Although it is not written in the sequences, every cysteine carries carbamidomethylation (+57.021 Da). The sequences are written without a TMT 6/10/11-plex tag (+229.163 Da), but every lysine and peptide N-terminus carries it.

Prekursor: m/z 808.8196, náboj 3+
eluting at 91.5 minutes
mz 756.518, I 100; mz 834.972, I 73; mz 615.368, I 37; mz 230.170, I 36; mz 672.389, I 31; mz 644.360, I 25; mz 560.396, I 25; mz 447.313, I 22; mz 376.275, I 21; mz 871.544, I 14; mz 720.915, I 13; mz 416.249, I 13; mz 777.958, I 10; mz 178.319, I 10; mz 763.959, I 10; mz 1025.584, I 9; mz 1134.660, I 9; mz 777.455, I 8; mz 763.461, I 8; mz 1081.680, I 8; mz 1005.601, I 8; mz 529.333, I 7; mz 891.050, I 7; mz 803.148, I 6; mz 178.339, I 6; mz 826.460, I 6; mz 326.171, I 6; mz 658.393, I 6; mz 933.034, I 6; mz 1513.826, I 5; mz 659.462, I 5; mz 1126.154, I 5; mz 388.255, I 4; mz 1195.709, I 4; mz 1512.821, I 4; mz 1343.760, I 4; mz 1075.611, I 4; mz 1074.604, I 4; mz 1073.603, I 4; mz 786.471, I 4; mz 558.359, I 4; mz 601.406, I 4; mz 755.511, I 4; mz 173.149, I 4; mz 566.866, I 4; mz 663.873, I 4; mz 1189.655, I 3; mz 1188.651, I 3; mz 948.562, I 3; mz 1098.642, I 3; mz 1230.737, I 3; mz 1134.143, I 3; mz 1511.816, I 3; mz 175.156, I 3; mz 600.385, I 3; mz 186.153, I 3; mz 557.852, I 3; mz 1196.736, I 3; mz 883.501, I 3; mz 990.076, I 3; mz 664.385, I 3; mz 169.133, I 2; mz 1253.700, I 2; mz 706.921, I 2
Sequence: WLDLKDNPLDPVLAK (prob. 99%)
Elemental formula: C105[13C]12H189N22[15N]3O29
Matched intensity: 75%
Source protein: Leucine-rich repeat-containing protein 59 (LRRC59, Q96AG4)
Position in protein: 112-126
Taxon: Homo sapiens
Precursor neutral mass: 2423.437 Da
Order taken from the database: L4-K5
What each peak is:
- 230.170: whole tag
- 326.171: internal PLD
- 376.275: y1
- 388.255: a1
- 416.249: b1
- 447.313: y2
- 529.333: b2
- 557.852: b5^2
- 560.396: y3
- 615.368: b6^2
- 644.360: b3
- 659.462: y4
- 663.873: b7-17^2
- 672.389: b7^2
- 720.915: b8^2
- 756.518: y5
- 777.455: b9^2
- 777.958: b9^2 isotope
- 803.148: precursor-17^3
- 826.460: b10-17^2
- 834.972: b10^2
- 871.544: y6
- 883.501: b11^2
- 891.050: y12^2
- 933.034: b12^2
- 948.562: y13^2
- 1081.680: y8
- 1343.760: b7

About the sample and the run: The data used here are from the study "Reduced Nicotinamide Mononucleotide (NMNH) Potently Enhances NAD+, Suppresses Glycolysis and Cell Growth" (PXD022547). Source organism: Homo sapiens. Sample conditions: material: cultured cells. Proteins were subjected to digestion with trypsin. How were the spectra acquired? On Orbitrap Fusion Lumos, using HCD.